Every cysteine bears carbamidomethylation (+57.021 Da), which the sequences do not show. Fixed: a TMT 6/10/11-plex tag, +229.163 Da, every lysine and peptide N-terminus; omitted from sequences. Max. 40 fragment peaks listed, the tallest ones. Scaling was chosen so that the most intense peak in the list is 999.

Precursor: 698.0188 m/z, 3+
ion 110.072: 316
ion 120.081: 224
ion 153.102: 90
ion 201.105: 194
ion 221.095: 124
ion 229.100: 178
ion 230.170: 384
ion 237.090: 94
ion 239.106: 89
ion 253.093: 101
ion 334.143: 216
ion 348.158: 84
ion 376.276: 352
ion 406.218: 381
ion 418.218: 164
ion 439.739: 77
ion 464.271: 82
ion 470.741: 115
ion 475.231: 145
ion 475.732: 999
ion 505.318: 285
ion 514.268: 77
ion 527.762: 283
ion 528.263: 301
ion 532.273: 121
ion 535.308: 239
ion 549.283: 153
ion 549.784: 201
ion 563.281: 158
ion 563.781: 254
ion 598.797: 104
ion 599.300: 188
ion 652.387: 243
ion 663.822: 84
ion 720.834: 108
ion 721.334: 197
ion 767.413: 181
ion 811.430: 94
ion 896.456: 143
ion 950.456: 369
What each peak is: 120.08 immonium F; 230.17 whole tag; 376.28 y1; 406.22 b4 2+; 470.74 b5 2+; 475.73 y6-NH3 2+; 505.32 y2; 527.76 b6 2+; 528.26 b6 2+ isotope; 563.28 b7 2+; 598.80 b8 2+; 652.39 y3; 720.83 b10 2+; 767.41 y4; 811.43 b4; 896.46 y5
Match: RYFDENAAEDFEK, 0.99
Theoretical neutral mass: 2091.0315 Da
Error: +1.5 ppm
Backbone bonds with an ion: 9 of 12
Protein: Ubiquitin carboxyl-terminal hydrolase 15 (Usp15, Q9R085)
Position in protein: 731-743
Species: Rattus norvegicus
Order taken from the database: R1-D4

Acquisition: The biological source of the sample is Rattus norvegicus. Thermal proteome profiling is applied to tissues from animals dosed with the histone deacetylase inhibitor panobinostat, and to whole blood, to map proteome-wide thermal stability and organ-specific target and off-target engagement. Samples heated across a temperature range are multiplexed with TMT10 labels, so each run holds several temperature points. Protease used: trypsin. The fragmentation method was HCD, and the measurements were made on Q Exactive.